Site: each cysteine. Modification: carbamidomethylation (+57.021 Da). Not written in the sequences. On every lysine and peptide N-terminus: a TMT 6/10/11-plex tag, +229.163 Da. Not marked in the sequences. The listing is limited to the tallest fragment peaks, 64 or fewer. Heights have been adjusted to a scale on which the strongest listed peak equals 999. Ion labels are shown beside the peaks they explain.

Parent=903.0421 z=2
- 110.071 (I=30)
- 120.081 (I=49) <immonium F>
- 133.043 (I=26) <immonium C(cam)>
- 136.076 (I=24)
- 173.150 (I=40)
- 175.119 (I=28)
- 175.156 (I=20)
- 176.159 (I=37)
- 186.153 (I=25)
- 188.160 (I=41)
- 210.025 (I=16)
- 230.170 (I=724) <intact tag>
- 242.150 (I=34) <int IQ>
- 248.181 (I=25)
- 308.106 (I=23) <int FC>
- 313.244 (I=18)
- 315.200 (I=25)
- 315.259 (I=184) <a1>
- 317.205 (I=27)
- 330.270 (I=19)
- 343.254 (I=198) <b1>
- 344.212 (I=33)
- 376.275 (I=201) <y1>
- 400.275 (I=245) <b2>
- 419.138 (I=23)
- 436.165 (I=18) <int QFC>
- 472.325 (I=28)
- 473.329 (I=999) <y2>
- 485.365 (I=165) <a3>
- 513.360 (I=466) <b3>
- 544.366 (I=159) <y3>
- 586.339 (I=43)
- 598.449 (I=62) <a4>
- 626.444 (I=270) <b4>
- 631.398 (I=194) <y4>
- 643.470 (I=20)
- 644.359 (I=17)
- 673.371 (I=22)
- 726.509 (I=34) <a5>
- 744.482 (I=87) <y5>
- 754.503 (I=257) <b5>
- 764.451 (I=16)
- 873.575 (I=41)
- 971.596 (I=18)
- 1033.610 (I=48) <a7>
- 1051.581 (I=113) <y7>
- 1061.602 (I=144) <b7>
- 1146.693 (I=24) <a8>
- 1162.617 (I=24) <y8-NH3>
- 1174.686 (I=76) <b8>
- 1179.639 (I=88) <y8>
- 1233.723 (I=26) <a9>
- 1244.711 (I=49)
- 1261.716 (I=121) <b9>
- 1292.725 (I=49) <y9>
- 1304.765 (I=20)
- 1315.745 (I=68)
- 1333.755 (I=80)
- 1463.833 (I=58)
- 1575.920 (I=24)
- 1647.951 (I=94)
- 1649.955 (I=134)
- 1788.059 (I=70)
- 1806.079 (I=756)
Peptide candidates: {"IGLIQFCLSAPK": "confident"}
Monoisotopic mass: 1804.0687 Da
Error: +0.5 ppm
Backbone bonds with an ion: 10 of 11
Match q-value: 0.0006

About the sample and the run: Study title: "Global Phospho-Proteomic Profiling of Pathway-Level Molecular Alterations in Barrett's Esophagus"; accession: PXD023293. Derived from Homo sapiens. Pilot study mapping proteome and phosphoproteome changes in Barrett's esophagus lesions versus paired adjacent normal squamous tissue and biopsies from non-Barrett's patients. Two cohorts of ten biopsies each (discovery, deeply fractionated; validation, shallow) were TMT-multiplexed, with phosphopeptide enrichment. Conditions of this sample: material: esophageal biopsy; multiplexed: Barrett's esophagus, paired adjacent normal and non-Barrett's control biopsies. The sample was digested using trypsin. Tandem mass spectra were obtained on Q Exactive HF-X. The peak lists were processed by MaxQuant, which moves fragments of known charge to their 1+ m/z.